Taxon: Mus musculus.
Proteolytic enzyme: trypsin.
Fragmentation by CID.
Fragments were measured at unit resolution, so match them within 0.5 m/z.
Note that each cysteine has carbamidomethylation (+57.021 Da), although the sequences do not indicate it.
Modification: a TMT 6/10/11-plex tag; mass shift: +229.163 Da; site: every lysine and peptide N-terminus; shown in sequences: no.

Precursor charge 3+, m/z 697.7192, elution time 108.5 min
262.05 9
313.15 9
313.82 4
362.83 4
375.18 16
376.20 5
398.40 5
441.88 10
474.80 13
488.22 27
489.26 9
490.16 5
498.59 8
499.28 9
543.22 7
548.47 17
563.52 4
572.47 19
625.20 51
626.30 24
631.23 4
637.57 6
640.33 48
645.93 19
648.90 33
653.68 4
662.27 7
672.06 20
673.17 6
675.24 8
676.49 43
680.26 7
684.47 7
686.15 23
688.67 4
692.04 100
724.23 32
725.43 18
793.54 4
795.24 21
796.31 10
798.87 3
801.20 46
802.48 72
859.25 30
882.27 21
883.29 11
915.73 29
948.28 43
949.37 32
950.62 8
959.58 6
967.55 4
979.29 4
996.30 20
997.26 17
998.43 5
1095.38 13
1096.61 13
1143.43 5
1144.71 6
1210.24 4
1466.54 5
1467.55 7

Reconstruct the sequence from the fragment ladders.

For precursor m/z 697.7192 and charge 3+: neutral mass 2090.136 Da.

y fragments, read from the C-terminus, starting with one water and one proton (19.018):
y2 262.05: +243.03 = tentatively D + Q, or E + N, or G + W, or R + S, order unknown
y3 375.18: +113.13 = L/I
y4 488.22: +113.04 = L/I
y5 625.20: +136.98 = H
y6 724.23: +99.03 = V
y7 795.24: +71.01 = A
y8 882.27: +87.03 = S
y9 996.30: +114.03 = N
y10 1143.43: +147.13 = F
Gap from the last y ion to MH+: 947.71 = unidentified residues

From the N-terminus, the b series, with one proton (1.007) as its origin:
b(n) 543.22: +542.21 = unidentified residues
b(n) 672.06: +128.84 = E
b(n) 801.20: +129.14 = E
b(n) 948.28: +147.08 = F
b(n) 1095.38: +147.10 = F
b(n) 1466.54: +371.16 = unidentified residues

That gives <gap 542.21>EEFFNSAVHLL<gap 243.03>; these steps do not settle the rest. I and L are not distinguished.

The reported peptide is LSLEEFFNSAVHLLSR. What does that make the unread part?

[TMT6plex]-LSL accounts for the 542.21 gap (calc. 542.363).
SR accounts for the 243.03 gap (calc. 243.133).
Whole peptide: calculated 2090.136 Da, measured 2090.136.

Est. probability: 0.99
Marked peaks: 802.48 b12++, 625.20 y5+, 801.20 b5+, 948.28 b6+, 648.90 b9++, 724.23 y6+, 949.37 b6+ M+1, 859.25 b13++, 915.73 b14++, 488.22 y4+, 626.30 y5+ M+1, 795.24 y7+, 882.27 y8+, 996.30 y9+, 672.06 b4+, 572.47 y10++, 645.93 y11++, 375.18 y3+, 1095.38 b7+, 474.80 b6++, 883.29 y8+ M+1, 441.88 y8++, 796.31 y7+ M+1, 313.15 y5++, 489.26 y4+ M+1, 262.05 y2+, 675.24 b10-H2O++, 498.59 y9++, 543.22 b3+, 673.17 b4+ M+1, 1143.43 y10+, 376.20 y3+ M+1, 1466.54 b11+, 979.29 y9-NH3+